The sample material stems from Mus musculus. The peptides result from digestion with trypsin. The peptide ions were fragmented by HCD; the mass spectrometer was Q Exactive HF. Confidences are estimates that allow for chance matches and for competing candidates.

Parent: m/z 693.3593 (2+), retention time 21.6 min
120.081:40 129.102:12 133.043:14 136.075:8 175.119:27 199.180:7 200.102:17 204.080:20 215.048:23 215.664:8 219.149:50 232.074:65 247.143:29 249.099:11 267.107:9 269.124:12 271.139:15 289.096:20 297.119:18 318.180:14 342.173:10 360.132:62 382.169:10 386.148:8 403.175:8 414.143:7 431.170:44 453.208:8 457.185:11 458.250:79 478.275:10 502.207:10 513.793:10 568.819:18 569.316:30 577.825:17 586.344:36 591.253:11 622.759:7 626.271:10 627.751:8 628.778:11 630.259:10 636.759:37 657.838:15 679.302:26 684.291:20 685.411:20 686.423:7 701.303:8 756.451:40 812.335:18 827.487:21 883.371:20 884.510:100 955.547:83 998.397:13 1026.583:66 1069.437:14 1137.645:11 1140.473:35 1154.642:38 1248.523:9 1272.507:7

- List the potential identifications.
  AC[+57.0215]QAAGAAVKPWR (prob. 99%)

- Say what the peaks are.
  175.119 [y1], 458.250 [y3], 586.344 [y4], 685.411 [y5], 756.451 [y6], 827.487 [y7], 884.510 [y8], 955.547 [y9], 478.275 [y9++], 1026.583 [y10], 513.793 [y10++], 1154.642 [y11], 577.825 [y11++], 657.838 [y12++], 232.074 [b2], 360.132 [b3], 431.170 [b4], 502.207 [b5], 630.259 [b7], 701.303 [b8], 569.316 [y4-NH3], 414.143 [b4-NH3], 204.080 [a2], 403.175 [a4], 200.102 [internal QA], 271.139 [internal QAA], 289.096 [internal C[+57.0215]Q], 133.043 [imm C(cam)]

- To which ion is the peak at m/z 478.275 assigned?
  Identity of m/z 478.275: y9++ - the last 9 residues (AGAAVKPWR), charge 2+.

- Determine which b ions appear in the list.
  b2, b3, b4, b5, b7 and b8.

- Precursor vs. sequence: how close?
  m/z (calc) = 693.3590; error = +0.5 ppm.